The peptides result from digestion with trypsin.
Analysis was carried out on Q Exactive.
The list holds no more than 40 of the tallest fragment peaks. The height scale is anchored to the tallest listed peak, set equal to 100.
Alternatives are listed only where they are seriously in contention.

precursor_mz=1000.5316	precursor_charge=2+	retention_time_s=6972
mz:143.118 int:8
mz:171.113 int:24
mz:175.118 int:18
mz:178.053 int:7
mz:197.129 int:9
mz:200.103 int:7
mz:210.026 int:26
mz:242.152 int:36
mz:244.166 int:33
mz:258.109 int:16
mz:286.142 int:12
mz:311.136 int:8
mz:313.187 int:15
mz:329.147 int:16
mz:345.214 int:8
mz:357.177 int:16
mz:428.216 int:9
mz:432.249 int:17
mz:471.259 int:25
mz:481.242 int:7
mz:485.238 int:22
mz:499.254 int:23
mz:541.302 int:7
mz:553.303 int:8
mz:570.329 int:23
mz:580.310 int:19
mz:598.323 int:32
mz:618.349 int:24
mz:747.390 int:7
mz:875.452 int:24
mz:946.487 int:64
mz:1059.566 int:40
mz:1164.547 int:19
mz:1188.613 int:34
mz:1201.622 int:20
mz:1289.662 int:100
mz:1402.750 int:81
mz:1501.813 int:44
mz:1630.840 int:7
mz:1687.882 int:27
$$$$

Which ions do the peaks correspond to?
244.166	y2
345.214	y3
432.249	y4
618.349	y6
747.390	y7
875.452	y8
946.487	y9
1059.566	y10
1188.613	y11
1289.662	y12
1402.750	y13
1501.813	y14
1630.840	y15
1687.882	y16
171.113	b2
242.152	b3
313.187	b4
499.254	b6
598.323	b7
481.242	b6-H2O
580.310	b7-H2O
143.118	a2
471.259	a6
570.329	a7
200.103	internal-AQ
258.109	internal-QE
286.142	internal-GEV
311.136	internal-AQE-H2O
329.147	internal-AQE
357.177	internal-AGEV

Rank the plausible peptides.
GIAAGEVITEIAQESVSTPK
How sure: very strong, 99%